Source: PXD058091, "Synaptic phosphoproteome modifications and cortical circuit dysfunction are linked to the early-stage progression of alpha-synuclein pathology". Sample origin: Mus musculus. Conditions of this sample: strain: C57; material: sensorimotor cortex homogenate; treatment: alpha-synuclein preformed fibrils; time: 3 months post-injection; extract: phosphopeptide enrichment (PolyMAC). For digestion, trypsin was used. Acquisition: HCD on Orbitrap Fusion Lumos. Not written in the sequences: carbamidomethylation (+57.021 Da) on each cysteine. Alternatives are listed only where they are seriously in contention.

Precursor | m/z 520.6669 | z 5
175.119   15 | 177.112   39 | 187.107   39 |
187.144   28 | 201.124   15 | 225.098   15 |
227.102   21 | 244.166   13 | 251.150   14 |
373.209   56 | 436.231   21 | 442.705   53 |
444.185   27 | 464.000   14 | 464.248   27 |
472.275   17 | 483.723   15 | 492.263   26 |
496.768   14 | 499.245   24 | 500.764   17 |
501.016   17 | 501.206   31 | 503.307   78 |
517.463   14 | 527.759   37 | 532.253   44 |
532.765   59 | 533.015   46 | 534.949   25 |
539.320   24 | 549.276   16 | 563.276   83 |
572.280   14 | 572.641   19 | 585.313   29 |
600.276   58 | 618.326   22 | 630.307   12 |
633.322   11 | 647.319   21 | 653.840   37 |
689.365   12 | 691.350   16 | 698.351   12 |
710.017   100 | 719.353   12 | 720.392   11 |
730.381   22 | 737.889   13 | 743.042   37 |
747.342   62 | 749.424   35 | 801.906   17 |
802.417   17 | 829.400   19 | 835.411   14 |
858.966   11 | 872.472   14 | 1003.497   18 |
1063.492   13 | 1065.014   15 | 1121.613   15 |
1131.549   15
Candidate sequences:
#1 RGDDGVFHLGAPAHDRPLTDVPEK (99%)
PTMs: none | Molecular formula: C113H175N35O36 | Monoisotopic mass: 2598.2939 Da | Error: +1.6 ppm | Explained intensity: 54% | Bonds covered: 13 of 23 | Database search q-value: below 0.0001 | Neutral mass: 2598.298 Da
Matched peaks: y3^2+ at 187.107, internal-PE at 227.102, internal-HL at 251.150, y3 at 373.209, y11^3+ at 436.231, b8^2+ at 442.705, b4 at 444.185, y4 at 472.275, y13^3+ at 492.263, b9^2+ at 499.245, b5 at 501.206, b10^2+ at 527.759, y15^3+ at 534.949, b11^2+ at 563.276, a6 at 572.280, y16^3+ at 572.641, y10^2+ at 585.313, b6 at 600.276, y17^3+ at 618.326, b13^2+ at 647.319, y11^2+ at 653.840, y12^2+ at 689.365, b20^3+ at 710.017, a7 at 719.353, y13^2+ at 737.889, b21^3+ at 743.042, b7 at 747.342, y15^2+ at 801.906